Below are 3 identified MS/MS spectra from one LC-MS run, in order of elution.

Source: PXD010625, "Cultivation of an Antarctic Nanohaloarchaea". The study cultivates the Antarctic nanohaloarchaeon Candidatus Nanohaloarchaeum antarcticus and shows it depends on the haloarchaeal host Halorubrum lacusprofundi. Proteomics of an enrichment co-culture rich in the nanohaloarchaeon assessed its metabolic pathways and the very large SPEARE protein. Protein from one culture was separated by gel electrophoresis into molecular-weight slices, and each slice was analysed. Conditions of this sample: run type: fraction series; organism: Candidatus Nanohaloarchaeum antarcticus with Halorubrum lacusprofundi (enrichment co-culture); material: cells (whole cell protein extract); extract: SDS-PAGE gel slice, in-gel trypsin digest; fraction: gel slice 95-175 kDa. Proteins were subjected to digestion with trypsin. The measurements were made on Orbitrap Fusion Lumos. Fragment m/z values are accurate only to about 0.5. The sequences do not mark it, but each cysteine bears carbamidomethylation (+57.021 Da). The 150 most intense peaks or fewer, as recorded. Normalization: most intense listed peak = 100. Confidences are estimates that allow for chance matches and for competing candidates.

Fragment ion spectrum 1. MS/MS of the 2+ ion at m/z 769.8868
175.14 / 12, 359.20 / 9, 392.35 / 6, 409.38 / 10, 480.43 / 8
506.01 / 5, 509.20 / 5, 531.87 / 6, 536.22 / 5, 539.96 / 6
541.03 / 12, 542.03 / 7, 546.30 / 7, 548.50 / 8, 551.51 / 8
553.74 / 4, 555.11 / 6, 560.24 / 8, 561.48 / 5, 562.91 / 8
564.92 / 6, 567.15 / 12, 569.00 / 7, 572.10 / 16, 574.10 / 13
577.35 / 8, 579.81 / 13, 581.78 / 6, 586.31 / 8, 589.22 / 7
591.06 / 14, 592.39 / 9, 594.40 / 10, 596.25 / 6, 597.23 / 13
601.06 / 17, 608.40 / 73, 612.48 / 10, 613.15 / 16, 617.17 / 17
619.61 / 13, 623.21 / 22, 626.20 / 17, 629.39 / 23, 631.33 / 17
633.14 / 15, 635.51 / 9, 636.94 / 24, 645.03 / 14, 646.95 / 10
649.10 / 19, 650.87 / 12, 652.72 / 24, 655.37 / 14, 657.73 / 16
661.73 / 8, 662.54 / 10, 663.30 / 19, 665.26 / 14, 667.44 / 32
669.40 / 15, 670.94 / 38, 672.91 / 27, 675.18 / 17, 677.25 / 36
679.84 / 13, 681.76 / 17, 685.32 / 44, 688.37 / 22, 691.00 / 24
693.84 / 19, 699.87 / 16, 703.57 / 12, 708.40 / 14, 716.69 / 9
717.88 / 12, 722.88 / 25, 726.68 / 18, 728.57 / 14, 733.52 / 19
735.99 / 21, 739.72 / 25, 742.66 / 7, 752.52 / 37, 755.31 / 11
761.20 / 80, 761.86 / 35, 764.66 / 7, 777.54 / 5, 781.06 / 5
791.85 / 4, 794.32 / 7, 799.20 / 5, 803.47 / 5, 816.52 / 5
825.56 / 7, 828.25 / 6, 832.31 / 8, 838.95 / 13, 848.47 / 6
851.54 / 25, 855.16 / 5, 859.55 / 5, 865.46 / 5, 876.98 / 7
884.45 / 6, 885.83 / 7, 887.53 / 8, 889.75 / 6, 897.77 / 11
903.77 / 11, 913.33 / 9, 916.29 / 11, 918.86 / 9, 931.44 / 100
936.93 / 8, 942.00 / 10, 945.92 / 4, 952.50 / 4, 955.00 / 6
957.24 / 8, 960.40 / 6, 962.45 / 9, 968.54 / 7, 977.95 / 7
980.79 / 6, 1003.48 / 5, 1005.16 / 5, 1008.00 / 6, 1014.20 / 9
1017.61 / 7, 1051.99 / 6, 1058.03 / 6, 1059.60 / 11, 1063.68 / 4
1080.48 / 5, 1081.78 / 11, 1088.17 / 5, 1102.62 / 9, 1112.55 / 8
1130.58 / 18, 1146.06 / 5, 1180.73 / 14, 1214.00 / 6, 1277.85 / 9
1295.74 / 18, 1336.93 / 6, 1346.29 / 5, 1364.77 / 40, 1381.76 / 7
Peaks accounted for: y1 +R 175.14, y3 +PH 409.38, y4 +A 480.43, y5 +K 608.40, y8 +GAD 851.54, y11 +VTE 1180.73, y11 2+ 591.06, y12 +D 1295.74, b3 +SRD 359.20, b6 +VTE 688.37, b8 +GA 816.52, b9 +D 931.44, b10 +K 1059.60, b11 +A 1130.58, b13 +PH 1364.77, b11-H2O 1112.55, a11 1102.62, precursor-H2O 2+ 761.20, precursor-NH3 2+ 761.86
Interpretation: SRDVTEGADKAPHR [almost certain]
Backbone bonds with an ion: 8 of 13 | Measured neutral mass: 1537.759 Da

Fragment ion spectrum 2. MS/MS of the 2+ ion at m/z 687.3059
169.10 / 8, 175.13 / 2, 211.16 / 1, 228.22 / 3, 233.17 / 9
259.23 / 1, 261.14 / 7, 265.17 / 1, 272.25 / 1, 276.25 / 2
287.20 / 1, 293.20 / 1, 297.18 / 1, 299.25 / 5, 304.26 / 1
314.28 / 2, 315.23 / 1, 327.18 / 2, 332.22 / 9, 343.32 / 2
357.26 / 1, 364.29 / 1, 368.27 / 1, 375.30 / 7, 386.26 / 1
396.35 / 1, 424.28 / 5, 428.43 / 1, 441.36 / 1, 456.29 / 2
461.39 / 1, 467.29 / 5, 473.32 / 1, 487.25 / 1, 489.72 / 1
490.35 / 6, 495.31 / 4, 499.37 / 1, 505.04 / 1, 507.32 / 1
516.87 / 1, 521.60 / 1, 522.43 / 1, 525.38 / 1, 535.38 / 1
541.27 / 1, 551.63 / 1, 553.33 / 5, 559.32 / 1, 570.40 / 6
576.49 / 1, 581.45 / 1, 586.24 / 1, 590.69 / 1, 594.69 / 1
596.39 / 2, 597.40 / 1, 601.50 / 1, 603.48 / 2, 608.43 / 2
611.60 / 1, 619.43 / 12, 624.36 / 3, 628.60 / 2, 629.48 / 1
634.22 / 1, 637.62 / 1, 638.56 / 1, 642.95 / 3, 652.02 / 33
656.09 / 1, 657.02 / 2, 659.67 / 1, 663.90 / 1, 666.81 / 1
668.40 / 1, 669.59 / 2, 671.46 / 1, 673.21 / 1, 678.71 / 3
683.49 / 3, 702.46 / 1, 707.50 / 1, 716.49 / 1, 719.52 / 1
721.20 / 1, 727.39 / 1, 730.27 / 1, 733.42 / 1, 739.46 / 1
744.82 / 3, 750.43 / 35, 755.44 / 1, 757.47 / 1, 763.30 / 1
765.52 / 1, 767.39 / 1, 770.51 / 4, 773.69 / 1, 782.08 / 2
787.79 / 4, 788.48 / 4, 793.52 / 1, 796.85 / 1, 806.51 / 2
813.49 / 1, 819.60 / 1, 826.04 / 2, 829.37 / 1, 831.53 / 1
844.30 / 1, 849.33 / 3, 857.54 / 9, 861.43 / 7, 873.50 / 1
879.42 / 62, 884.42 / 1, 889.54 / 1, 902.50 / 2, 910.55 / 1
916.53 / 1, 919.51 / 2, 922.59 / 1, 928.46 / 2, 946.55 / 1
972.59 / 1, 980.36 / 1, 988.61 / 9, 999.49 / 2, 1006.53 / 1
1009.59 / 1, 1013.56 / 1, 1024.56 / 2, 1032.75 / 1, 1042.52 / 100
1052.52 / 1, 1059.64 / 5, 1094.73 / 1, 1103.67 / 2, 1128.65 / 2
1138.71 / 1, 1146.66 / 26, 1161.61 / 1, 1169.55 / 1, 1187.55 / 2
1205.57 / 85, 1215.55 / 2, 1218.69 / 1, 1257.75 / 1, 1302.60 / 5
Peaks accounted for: y1 +R 175.13, y3 +VT 375.30, y4 +D 490.35, y5 +E 619.43, y6 +M 750.43, y7 +E 879.42, y8 +Y 1042.52, y9 +Y 1205.57, y10 +P 1302.60, y10 2+ 652.02, b2 +AP 169.10, b3 +Y 332.22, b4 +Y 495.31, b5 +E 624.36, y7-H2O 861.43, y8-H2O 1024.56, y9-H2O 1187.55, y10-H2O 2+ 642.95, a4 467.29
Interpretation: APYYEMEDVTR [almost certain]
Backbone bonds with an ion: 9 of 10 | Measured neutral mass: 1372.597 Da

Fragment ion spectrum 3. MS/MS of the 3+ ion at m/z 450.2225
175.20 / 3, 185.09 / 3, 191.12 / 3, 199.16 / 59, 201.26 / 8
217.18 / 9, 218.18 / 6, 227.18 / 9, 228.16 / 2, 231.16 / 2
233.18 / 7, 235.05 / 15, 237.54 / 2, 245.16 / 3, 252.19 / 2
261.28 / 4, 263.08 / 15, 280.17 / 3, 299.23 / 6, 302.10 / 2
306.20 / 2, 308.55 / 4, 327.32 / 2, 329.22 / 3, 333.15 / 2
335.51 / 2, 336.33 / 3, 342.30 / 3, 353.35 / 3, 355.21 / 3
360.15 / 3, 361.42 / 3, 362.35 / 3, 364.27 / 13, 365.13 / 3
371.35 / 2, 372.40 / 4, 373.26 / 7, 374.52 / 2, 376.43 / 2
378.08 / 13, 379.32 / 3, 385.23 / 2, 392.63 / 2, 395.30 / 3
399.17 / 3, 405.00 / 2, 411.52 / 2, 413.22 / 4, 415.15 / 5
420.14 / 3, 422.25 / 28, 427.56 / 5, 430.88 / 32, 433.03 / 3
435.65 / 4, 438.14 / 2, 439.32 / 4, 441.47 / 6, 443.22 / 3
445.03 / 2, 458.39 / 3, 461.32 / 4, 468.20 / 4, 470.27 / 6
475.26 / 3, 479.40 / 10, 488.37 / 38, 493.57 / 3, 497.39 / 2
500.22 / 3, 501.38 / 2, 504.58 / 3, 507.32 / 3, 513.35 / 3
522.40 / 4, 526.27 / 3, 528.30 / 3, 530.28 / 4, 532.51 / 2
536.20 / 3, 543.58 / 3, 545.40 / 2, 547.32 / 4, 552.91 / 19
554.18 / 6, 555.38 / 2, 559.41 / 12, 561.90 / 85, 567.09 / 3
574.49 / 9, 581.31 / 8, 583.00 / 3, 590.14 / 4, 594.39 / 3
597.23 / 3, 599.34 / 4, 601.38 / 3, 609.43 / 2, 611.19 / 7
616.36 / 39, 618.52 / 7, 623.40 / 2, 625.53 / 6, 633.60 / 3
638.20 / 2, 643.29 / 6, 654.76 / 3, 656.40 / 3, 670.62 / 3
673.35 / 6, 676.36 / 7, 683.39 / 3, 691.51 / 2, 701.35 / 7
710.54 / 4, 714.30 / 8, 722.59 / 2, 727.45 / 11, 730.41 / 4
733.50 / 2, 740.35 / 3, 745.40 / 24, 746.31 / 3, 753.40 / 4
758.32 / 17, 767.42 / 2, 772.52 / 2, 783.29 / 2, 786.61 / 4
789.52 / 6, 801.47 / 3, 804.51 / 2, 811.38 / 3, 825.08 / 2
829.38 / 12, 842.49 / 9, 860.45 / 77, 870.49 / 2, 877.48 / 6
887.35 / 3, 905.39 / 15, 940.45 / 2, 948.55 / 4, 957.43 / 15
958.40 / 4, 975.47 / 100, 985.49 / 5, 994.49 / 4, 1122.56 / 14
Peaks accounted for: y4 422.25, y5 +H 559.41, y6 +G 616.36, y7 +E 745.40, y8 +D 860.45, y8 2+ 430.88, y9 +D 975.47, y9 2+ 488.37, y10 +F 1122.56, y10 2+ 561.90, b2 +LI 227.18, y2-NH3 201.26, y7-H2O 2+ 364.27, y9-H2O 957.43, y9-H2O 2+ 479.40, y10-H2O 2+ 552.91, a2 199.16, y7 isotope 746.31
Interpretation: LIFDDEGHGFAK [almost certain]
Backbone bonds with an ion: 7 of 11 | Measured neutral mass: 1347.646 Da